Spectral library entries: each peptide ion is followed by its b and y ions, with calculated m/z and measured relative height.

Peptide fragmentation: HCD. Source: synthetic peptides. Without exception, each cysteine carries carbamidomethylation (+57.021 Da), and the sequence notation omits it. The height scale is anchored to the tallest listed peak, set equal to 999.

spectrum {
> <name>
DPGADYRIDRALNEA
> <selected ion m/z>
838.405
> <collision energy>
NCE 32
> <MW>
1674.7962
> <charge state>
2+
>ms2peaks
peak 610.823 220 [y10++]
peak 673.363 30 [y6]
peak 732.365 20 [y13++]
peak 780.892 999 [y14++]
peak 888.421 20 [b8]
}

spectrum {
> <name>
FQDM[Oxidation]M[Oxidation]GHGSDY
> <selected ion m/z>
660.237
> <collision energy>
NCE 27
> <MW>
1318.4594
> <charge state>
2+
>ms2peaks
peak 182.081 122 [y1]
peak 276.134 612 [b2]
peak 297.108 153 [y2]
peak 384.140 20 [y3]
peak 391.161 122 [b3]
peak 440.160 51 [b7++]
peak 441.162 51 [y4]
peak 468.671 31 [b8++]
peak 512.187 41 [b9++]
peak 522.674 31 [y9++]
peak 538.197 82 [b4]
peak 569.700 398 [b10++]
peak 578.221 143 [y5]
peak 586.703 184 [y10++]
peak 635.242 163 [y6]
peak 685.232 31 [b5]
peak 782.277 102 [y7]
peak 879.312 82 [b7]
peak 929.313 163 [y8]
peak 936.334 31 [b8]
peak 1023.366 51 [b9]
peak 1044.340 999 [y9]
peak 1138.393 41 [b10]
peak 1172.398 41 [y10]
}

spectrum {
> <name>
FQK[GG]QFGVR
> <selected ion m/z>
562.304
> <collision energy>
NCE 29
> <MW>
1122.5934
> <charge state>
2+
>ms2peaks
peak 175.119 180 [y1]
peak 274.187 40 [y2]
peak 276.134 260 [b2]
peak 331.209 230 [y3]
peak 424.741 110 [y6++]
peak 478.277 310 [y4]
peak 488.770 100 [y7++]
peak 518.272 180 [b3]
peak 606.336 509 [y5]
peak 646.331 30 [b4]
peak 793.399 20 [b5]
peak 848.474 999 [y6]
peak 949.489 10 [b7]
peak 976.532 70 [y7]
}

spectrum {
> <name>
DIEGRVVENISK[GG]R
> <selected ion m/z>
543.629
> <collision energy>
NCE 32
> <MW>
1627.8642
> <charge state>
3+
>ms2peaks
peak 175.119 50 [y1]
peak 229.118 100 [b2]
peak 417.257 40 [y2]
peak 504.289 370 [y3]
peak 506.757 10 [b9++]
peak 563.299 10 [b10++]
peak 571.283 20 [b5]
peak 617.373 80 [y4]
peak 636.363 260 [y10++]
peak 670.352 100 [b6]
peak 700.884 999 [y11++]
peak 731.416 110 [y5]
peak 757.426 30 [y12++]
peak 769.420 50 [b7]
peak 860.458 60 [y6]
peak 898.463 80 [b8]
peak 1012.506 150 [b9]
}

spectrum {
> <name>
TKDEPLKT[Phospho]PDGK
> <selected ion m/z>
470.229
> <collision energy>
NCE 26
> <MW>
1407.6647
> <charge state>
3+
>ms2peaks
peak 147.113 160 [y1]
peak 173.092 90 [b3++]
peak 204.134 999 [y2]
peak 208.611 40 [y4++]
peak 230.150 260 [b2]
peak 286.140 90 [b5++]
peak 319.161 60 [y3]
peak 345.177 140 [b3]
peak 363.165 70 [y6++]
peak 406.729 70 [b7++]
peak 416.214 659 [y4]
peak 468.234 599 [y8++]
peak 474.219 260 [b4]
peak 497.236 50 [b8++]
peak 532.755 100 [y9++]
peak 571.272 90 [b5]
peak 590.268 699 [y10++]
peak 603.276 500 [b10++]
peak 654.316 180 [y11++]
peak 684.356 200 [b6]
peak 725.323 180 [y6]
peak 812.451 240 [b7]
peak 935.460 90 [y8]
}

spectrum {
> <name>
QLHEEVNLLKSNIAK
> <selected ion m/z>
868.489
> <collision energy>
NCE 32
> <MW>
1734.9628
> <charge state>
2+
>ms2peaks
peak 147.113 363 [y1]
peak 218.150 363 [y2]
peak 242.150 91 [b2]
peak 331.234 91 [y3]
peak 379.209 545 [b3]
peak 445.277 91 [y4]
peak 508.251 182 [b4]
peak 532.309 454 [y5]
peak 637.294 91 [b5]
peak 660.404 272 [y6]
peak 736.362 182 [b6]
peak 747.917 999 [y13++]
peak 773.488 272 [y7]
peak 963.489 182 [b8]
peak 1000.615 363 [y9]
peak 1076.573 182 [b9]
peak 1099.683 272 [y10]
peak 1228.726 272 [y11]
peak 1357.769 454 [y12]
peak 1494.828 91 [y13]
}

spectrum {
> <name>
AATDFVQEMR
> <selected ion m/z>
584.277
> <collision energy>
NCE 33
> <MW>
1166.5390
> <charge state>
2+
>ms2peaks
peak 143.081 400 [b2]
peak 175.119 310 [y1]
peak 244.129 150 [b3]
peak 306.159 360 [y2]
peak 331.668 10 [y5++]
peak 359.156 120 [b4]
peak 405.202 60 [y6++]
peak 435.202 300 [y3]
peak 506.225 40 [b5]
peak 513.240 20 [y8++]
peak 563.261 999 [y4]
peak 605.293 30 [b6]
peak 662.329 979 [y5]
peak 809.397 809 [y6]
peak 924.424 639 [y7]
peak 1025.472 470 [y8]
peak 1096.509 30 [y9]
}

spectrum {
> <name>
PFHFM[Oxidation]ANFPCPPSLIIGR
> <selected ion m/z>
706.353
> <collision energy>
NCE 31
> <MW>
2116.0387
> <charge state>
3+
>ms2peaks
peak 175.119 90 [y1]
peak 232.140 30 [y2]
peak 245.128 20 [b2]
peak 338.649 20 [b5++]
peak 345.224 30 [y3]
peak 374.168 30 [b6++]
peak 378.242 110 [y7++]
peak 382.187 60 [b3]
peak 426.769 799 [y8++]
peak 431.189 130 [b7++]
peak 458.309 50 [y4]
peak 504.723 120 [b8++]
peak 506.784 40 [y9++]
peak 529.256 40 [b4]
peak 553.250 50 [b9++]
peak 555.310 110 [y10++]
peak 571.393 30 [y5]
peak 658.425 70 [y6]
peak 676.291 40 [b5]
peak 747.328 60 [b6]
peak 755.477 400 [y7]
peak 852.530 999 [y8]
peak 861.371 220 [b7]
peak 1008.440 400 [b8]
peak 1012.561 140 [y9]
peak 1109.614 220 [y10]
peak 1265.523 80 [b10]
}

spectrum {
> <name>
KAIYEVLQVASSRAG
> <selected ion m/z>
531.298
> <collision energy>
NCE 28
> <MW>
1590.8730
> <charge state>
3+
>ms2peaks
peak 147.076 20 [y2]
peak 200.139 20 [b2]
peak 274.643 30 [y6++]
peak 303.178 20 [y3]
peak 313.223 50 [b3]
peak 324.177 30 [y7++]
peak 352.703 40 [b6++]
peak 388.206 30 [y8++]
peak 390.210 120 [y4]
peak 409.245 120 [b7++]
peak 473.274 130 [b8++]
peak 476.287 30 [b4]
peak 477.242 579 [y5]
peak 522.808 40 [b9++]
peak 548.279 999 [y6]
peak 605.329 140 [b5]
peak 647.347 559 [y7]
peak 704.398 619 [b6]
peak 723.409 20 [b13++]
peak 775.406 180 [y8]
peak 817.482 310 [b7]
peak 888.490 20 [y9]
peak 945.540 380 [b8]
peak 1044.609 40 [b9]
}